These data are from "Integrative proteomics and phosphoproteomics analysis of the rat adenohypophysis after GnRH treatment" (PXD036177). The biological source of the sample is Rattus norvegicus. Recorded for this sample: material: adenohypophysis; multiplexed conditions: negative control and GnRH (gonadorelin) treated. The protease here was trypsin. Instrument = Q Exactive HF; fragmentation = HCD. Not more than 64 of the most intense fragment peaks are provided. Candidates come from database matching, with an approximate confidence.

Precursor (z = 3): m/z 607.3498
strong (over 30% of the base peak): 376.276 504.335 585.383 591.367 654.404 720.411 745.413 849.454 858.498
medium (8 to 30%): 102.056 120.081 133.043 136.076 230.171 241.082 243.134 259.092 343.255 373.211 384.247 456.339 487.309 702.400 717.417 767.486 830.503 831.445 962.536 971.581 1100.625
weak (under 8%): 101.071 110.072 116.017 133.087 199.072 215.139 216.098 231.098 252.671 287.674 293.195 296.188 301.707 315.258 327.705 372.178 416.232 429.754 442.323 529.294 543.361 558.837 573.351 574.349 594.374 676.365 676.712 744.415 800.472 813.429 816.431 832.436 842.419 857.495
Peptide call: [+229.1629]-IIEC[+57.0215]IIEESQK[+229.1629] (confidence 99%)
Modified residues: a TMT 6/10/11-plex tag on the N-terminus, carbamidomethylation on C4 and a TMT 6/10/11-plex tag on K11
Elemental formula: C74[13C]8H140N16[15N]2O25S
Monoisotopic mass: 1819.0167 Da
Mass error: +6.0 ppm
Bonds covered: 10 of 10
Protein: WD repeat-containing protein 44 (Wdr44, Q9R037)
Protein's organism: Rattus norvegicus
Measured neutral mass: 1819.028 Da
Order taken from the database: none
Ion assignments: Q immonium at 101.071; E immonium at 102.056; C(cam) immonium at 133.043; int(IE-CO) at 215.139; int(SQ) at 216.098; tag ion at 230.171; int(EE-CO) at 231.098; int(EE-H2O) at 241.082; int(IE) at 243.134; y2++ at 252.671; int(EE) at 259.092; y3-NH3++ at 287.674; y3++ at 296.188; a1 at 315.258; b1 at 343.255; int(IEE) at 372.178; y1 at 376.276; b2 at 456.339; y2-NH3 at 487.309; y2 at 504.335; y3-H2O at 573.351; b3 at 585.383; y3 at 591.367; y4-H2O at 702.400; a4 at 717.417; y4 at 720.411; b4 at 745.413; a5 at 830.503; y5-H2O at 831.445; y5 at 849.454; b5 at 858.498; y6 at 962.536; b6 at 971.581; b7 at 1100.625